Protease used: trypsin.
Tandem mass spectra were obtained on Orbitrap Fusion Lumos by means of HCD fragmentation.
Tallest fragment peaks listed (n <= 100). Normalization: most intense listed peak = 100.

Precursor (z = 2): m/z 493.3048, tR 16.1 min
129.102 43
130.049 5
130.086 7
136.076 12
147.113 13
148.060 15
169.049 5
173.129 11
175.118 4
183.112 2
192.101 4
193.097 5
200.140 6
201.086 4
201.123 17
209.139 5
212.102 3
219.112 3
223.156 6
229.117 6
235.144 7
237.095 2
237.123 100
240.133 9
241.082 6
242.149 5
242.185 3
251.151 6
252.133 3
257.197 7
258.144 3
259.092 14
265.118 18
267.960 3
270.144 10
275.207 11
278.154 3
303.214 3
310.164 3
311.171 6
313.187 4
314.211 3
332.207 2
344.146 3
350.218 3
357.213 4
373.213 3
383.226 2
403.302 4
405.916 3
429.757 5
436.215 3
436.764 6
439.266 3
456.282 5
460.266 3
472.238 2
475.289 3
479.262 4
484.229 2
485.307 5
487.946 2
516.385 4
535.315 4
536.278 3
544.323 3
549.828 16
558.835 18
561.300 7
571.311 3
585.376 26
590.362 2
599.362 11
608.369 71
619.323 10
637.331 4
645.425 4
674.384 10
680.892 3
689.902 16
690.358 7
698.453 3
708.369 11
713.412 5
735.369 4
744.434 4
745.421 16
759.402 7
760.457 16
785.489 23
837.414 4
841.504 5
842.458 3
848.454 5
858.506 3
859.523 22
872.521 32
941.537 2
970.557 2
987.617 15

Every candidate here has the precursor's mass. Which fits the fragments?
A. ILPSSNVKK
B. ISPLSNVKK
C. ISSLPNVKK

Answer: C
Ion types: b and y; matched: 4 for A, 6 for B and 8 for C.

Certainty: almost certain, 99%
Peak assignments: y1 = 147.113, y2 = 275.207, y5 = 585.376, y6 = 698.453, y7 = 785.489, y8 = 872.521, y8^2 = 436.764, b2 = 201.123, y1-H2O = 129.102, y1-NH3 = 130.086, y2-H2O = 257.197, b2-H2O = 183.112, b3-H2O = 270.144, b4-H2O = 383.226, a2 = 173.129
Further peaks fit a co-eluting peptide: HVLEGTAEE/2 at m/z 492.73, with y1 = 148.060, b3 = 350.218, b4 = 479.262, b6 = 637.331, b7 = 708.369, b8 = 837.414